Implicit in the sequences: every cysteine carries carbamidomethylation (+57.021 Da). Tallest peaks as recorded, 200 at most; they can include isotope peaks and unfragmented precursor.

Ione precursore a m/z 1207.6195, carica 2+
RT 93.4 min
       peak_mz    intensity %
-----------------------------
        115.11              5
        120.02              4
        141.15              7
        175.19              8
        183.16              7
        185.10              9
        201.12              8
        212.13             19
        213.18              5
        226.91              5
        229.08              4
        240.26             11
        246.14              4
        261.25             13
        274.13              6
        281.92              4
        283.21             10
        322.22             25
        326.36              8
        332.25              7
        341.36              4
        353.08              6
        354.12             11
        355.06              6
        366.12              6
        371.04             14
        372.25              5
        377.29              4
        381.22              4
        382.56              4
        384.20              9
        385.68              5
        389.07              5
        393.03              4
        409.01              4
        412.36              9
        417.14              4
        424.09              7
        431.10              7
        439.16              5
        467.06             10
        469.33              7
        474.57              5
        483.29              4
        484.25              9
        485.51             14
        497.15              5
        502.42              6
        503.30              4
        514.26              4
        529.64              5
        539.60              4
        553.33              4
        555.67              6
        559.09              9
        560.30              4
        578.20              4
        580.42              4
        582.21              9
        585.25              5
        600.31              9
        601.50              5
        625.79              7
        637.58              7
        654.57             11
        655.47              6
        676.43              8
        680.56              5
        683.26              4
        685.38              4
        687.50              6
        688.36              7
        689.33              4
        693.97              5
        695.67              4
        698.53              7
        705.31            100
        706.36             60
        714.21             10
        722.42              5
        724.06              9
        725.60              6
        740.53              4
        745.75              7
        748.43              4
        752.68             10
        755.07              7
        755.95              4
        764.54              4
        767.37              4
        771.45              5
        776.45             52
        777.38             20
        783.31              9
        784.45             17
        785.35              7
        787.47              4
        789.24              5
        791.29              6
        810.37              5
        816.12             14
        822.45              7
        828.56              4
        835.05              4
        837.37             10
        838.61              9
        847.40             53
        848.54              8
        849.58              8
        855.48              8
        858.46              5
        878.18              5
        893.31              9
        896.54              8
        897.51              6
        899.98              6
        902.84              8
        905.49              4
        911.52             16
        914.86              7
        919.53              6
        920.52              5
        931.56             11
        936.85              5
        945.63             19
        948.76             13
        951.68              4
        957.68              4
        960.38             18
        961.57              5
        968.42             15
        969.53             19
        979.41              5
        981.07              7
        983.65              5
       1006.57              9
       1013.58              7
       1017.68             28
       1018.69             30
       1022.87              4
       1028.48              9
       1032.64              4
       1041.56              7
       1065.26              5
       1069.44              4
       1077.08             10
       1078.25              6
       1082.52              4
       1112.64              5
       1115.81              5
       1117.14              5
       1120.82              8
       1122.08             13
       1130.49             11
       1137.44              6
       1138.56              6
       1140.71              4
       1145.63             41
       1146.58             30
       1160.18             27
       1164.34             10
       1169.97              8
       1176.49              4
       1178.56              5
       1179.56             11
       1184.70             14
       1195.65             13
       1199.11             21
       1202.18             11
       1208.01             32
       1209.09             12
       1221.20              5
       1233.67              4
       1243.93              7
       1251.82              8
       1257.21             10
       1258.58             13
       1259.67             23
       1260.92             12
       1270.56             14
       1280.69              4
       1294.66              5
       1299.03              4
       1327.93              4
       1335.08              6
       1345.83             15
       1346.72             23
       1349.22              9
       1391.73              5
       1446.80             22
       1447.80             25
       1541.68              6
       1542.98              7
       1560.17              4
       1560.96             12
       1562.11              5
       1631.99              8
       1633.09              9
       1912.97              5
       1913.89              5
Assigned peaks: y_1 (175.19) | y_2 (322.22) | y_6 (705.31) | y_7 (776.45) | y_8 (847.40) | y_9 (960.38) | y_10 (1017.68) | y_11 (1145.63) | y_12 (1258.58) | y_13 (1345.83) | y_14 (1446.80) | y_14++ (724.06) | y_16++ (816.12) | y_19 (1912.97) | b_2 (229.08) | b_8 (784.45) | b_9 (855.48) | b_10 (968.42) | b_11 (1069.44) | y_6-NH3 (688.36) | b_5-H2O (484.25) | b_8-NH3 (767.37) | b_9-H2O (837.37) | b_12-H2O (1138.56) | a_2 (201.12) | a_7 (685.38) | a_11 (1041.56) | F immonium (120.02) | y_6-NH3 isotope (689.33) | y_6 isotope (706.36) | y_7 isotope (777.38) | b_8 isotope (785.35) | y_8 isotope (848.54) | y_9 isotope (961.57) | y_11 isotope (1146.58) | y_14 isotope (1447.80) | y_19 isotope (1913.89)
Match: LDGTDPNAALTSLQGLAAPTNAFR
Posterior probability: 99%
Calculated monoisotopic mass: 2413.2238 Da
Precursor mass error: +0.3 ppm
Bond coverage: 15 of 23
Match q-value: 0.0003
Order taken from the database: L1-D2, G3-D5, P6-A8, P19-A22

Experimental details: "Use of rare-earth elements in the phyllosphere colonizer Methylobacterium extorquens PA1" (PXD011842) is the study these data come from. Species of origin: Methylorubrum extorquens PA1. The protease used was trypsin. Measured on Orbitrap Fusion (HCD). MS2 resolution: low (0.5 m/z tolerance).